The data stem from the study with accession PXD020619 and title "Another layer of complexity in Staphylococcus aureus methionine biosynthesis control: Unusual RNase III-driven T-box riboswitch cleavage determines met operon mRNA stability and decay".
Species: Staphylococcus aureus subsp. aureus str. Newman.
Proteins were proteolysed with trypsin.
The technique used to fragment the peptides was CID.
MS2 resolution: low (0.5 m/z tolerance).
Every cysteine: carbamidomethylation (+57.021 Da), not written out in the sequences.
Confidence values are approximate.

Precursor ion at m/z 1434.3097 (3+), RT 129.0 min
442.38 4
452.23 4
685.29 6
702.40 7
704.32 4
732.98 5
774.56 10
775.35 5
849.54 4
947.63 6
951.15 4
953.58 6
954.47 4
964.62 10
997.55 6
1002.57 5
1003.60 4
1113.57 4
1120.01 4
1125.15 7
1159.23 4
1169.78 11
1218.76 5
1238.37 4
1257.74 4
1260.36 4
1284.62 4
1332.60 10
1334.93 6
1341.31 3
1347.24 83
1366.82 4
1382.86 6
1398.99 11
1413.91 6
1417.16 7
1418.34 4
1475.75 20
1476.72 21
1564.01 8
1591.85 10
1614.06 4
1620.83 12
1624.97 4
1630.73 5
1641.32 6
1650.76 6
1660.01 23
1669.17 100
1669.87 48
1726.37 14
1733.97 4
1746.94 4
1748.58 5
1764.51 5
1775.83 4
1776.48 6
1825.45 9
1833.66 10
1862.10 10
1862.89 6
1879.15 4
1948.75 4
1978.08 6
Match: FDPYLNVDPGTMSPYQHGEVFVTDDGAETDLDLGHYER picked at isotope +1, probability 85%
Monoisotopic mass: 4298.9015 Da
Share of listed intensity explained: 44%
Protein match: CTP synthase (pyrG, A6QIX1)
Protein positions: 40-77
Observed mass: 4299.907 Da (M+1 peak)
Ion assignments: 774.56 y6, 849.54 b7, 953.58 y17^2, 964.62 b8, 1002.57 y8, 1169.78 y21^2, 1218.76 y10, 1238.37 y22^2, 1332.60 b12-H2O, 1475.75 y13, 1591.85 y28^2, 1660.01 y30-H2O^2, 1669.17 y30^2, 1669.87 a15, 1726.37 y31^2, 1775.83 y32^2